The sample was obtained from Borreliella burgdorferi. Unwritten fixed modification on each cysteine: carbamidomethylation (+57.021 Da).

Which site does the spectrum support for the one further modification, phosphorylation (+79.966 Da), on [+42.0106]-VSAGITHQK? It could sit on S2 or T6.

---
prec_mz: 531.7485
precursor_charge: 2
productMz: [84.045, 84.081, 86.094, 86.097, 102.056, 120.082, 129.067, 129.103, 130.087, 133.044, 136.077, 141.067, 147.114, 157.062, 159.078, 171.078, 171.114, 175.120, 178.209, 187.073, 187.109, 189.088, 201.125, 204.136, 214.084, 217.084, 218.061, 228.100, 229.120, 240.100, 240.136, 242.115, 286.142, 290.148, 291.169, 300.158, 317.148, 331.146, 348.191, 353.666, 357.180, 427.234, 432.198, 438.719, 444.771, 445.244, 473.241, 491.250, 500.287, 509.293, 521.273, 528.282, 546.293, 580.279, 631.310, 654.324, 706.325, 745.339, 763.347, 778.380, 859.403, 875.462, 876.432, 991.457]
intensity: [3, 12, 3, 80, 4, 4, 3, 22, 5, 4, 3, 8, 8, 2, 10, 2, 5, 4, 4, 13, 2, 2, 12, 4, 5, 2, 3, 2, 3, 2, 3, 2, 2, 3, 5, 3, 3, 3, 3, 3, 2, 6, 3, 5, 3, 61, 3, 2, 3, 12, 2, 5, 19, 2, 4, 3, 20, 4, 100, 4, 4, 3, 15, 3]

The fragment evidence, y5 2+ at 353.666, y5 at 706.325 and y6 at 763.347, agrees with T6 but not with S2. The modification lies on T6, hence [+42.0106]-VSAGIT[+79.9663]HQK.

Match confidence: 95%
Peaks accounted for: imm(Q-NH3) 84.045, imm(K-NH3) 84.081, imm(L/I) 86.097, int(AG) 129.067, y1-H2O 129.103, y1-NH3 130.087, int(SA-H2O) 141.067, y1 147.114, int(SA) 159.078, int(GI) 171.114, a2 201.125, b2 229.120, b3 300.158, y5 2+ 353.666, b4 357.180, y5 706.325, y6-H2O 745.339, y6 763.347